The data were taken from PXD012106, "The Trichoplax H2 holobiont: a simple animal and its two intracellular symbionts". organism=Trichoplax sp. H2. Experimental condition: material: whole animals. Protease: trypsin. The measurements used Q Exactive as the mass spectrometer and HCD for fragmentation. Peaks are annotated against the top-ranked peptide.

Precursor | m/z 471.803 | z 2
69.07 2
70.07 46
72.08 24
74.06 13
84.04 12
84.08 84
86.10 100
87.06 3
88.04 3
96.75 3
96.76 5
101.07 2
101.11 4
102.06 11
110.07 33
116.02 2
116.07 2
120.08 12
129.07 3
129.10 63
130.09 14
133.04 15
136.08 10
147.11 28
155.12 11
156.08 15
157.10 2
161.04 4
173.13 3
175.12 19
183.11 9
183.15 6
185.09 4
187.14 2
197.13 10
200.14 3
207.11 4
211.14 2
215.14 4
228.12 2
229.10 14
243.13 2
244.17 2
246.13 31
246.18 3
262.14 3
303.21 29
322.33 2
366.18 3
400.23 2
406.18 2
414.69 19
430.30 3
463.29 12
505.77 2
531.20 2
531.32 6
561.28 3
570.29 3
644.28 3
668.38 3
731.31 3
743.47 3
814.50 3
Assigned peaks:
mz,ion
72.08,immonium V
84.04,immonium E-H2O
84.08,immonium K-NH3
86.10,immonium L/I
101.11,a1
102.06,immonium E
129.10,y1-H2O
130.09,y1-NH3
147.11,y1
183.11,b2-NH3
200.14,b2
246.18,y2
430.30,y4
463.29,parent-NH3²⁺
743.47,y7
814.50,y8
Possible peptides:
1) KAALELAVK	firm, 98%
Modifications: none; Elemental formula: C43H79N11O12; Monoisotopic mass: 941.5910 Da; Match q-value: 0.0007; Protein: HP domain-containing protein (TRIADDRAFT_29352, B3S5C5); Residues: 666-674; Order taken from the database: A3-E5, L6-A7